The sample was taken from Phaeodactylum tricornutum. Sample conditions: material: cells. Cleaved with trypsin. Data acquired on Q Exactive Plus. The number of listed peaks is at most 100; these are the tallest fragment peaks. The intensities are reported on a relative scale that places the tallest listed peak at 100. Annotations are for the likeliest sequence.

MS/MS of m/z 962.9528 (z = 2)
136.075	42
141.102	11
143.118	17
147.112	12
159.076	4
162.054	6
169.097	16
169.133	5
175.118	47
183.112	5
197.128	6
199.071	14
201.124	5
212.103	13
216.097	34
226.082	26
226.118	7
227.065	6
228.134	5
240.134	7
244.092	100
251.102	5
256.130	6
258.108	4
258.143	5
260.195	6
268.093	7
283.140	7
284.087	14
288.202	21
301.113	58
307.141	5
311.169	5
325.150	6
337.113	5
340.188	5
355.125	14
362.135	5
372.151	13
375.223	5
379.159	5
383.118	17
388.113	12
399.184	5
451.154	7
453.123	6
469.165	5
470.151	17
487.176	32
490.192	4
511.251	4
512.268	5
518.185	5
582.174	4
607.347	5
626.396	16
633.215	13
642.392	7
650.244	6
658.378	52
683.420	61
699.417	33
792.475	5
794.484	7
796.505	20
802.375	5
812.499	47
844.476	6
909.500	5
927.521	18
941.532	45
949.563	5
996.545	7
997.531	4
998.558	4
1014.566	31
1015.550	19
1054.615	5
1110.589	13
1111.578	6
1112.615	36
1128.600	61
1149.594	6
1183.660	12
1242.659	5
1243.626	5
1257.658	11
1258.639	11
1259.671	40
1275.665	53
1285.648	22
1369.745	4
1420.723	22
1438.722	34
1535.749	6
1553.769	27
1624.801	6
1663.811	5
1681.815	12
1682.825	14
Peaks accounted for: 136.08 imm(Y), 175.12 y1, 216.10 a2, 226.08 b2-H2O, 227.07 b2-NH3, 244.09 b2, 258.11 int(EGA), 284.09 b3-NH3, 288.20 y2, 301.11 b3, 355.13 b4-NH3, 372.15 b4, 399.18 int(DIGP(+15.99)), 469.17 b5-H2O, 470.15 b5-NH3, 487.18 b5, 633.22 b6-NH3, 642.39 y5, 650.24 b6, 699.42 y6, 812.50 y7, 909.50 y8-H2O, 927.52 y8, 996.55 y9-H2O, 997.53 y9-NH3, 1014.57 y9, 1110.59 y10-H2O, 1111.58 y10-NH3, 1128.60 y10, 1257.66 y11-H2O, 1258.64 y11-NH3, 1275.67 y11, 1420.72 y12-H2O, 1438.72 y12, 1535.75 y13-H2O, 1553.77 y13, 1624.80 y14, 1663.81 y15-H2O, 1681.82 y15, 1682.83 y15 isotope
Plausible peptides:
1) NEGADYFNSDIGP(+15.99)QILR [0.50]